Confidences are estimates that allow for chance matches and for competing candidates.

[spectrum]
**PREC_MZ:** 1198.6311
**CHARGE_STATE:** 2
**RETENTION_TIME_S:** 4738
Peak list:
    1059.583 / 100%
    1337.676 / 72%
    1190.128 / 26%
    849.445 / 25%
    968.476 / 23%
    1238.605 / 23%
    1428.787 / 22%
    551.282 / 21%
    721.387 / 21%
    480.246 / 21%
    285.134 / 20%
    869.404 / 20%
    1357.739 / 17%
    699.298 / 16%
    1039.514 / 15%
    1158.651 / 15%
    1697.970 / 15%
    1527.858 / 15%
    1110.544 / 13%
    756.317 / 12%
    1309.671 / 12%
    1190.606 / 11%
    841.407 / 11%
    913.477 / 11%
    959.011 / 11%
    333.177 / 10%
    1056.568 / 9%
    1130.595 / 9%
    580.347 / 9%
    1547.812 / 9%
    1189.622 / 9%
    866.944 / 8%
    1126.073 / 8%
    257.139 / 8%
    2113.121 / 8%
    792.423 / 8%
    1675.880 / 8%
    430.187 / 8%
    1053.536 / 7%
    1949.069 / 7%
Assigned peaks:
333.177	y3
480.246	y4
551.282	y5
721.387	y7
792.423	y8
849.445	y9
1059.583	y11
1158.651	y12
1357.739	y14
1428.787	y15
1527.858	y16
1697.970	y18
1949.069	y21
1056.568	y22(2+)
285.134	b2
699.298	b6
756.317	b7
869.404	b8
968.476	b9
1039.514	b10
1110.544	b11
1238.605	b12
1337.676	b13
1547.812	b15
1675.880	b17
866.944	b18(2+)
959.011	b20(2+)
430.187	b3-H2O
257.139	a2
841.407	a8
1309.671	a13
1189.622	precursor-H2O(2+)
1190.128	precursor-NH3(2+)
Peptide matches:
  HFYGGHGIVAAQVPLGAGLAFADK (99%)
Modified residues: none | Calculated monoisotopic mass: 2395.2437 Da | Error: +1.6 ppm | Intensity explained: 91% | Cleavages seen: 17 of 23

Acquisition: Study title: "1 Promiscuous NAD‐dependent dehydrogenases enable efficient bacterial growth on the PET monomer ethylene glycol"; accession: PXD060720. The biological source of the sample is Paracoccus denitrificans SD1. Proteins were digested with trypsin. Spectra were recorded on Orbitrap Exploris 480 using HCD fragmentation.